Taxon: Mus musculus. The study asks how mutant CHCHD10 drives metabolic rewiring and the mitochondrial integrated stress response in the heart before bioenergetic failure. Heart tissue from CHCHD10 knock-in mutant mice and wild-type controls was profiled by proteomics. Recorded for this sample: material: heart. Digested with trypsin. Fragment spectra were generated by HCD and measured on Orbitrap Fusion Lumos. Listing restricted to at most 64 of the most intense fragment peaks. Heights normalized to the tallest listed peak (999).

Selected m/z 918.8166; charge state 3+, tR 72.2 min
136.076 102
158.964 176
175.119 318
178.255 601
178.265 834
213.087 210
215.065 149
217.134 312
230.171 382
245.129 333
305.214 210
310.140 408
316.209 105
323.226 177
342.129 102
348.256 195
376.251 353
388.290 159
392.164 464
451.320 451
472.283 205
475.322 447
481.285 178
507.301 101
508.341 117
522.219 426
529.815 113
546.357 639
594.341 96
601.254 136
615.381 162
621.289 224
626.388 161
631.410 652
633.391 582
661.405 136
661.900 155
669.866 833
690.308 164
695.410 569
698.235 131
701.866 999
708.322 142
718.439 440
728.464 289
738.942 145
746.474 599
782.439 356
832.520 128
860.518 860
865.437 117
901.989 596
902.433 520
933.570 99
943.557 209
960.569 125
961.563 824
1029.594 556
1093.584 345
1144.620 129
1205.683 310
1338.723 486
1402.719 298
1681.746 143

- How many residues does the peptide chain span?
  Number of residues: 20.

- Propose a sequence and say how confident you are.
  [+304.2071]-AVASLNTPFM[+15.9949]PPDPDVSPM[+15.9949]K[+304.2071] [very high]

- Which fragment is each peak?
  213.087 -> internal PD | 217.134 -> internal PF-CO | 245.129 -> internal PF | 305.214 -> cleaved tag | 310.140 -> internal PPD | 348.256 -> a1 | 376.251 -> b1 | 392.164 -> internal PFM[+15.9949] | 451.320 -> y1 | 475.322 -> b2 | 522.219 -> internal PPDPD | 546.357 -> b3 | 615.381 -> b4-H2O | 621.289 -> internal PPDPDV | 631.410 -> y3-CH4SO | 633.391 -> b4 | 669.866 -> y10-CH4SO++ | 695.410 -> y3 | 701.866 -> y10++ | 718.439 -> y4-CH4SO | 728.464 -> b5-H2O | 746.474 -> b5 | 782.439 -> y4 | 832.520 -> a6 | 860.518 -> b6 | 933.570 -> a7 | 943.557 -> b7-H2O | 961.563 -> b7 | 1029.594 -> y7-CH4SO | 1093.584 -> y7 | 1144.620 -> y8-CH4SO | 1205.683 -> b9 | 1338.723 -> y10-CH4SO | 1402.719 -> y10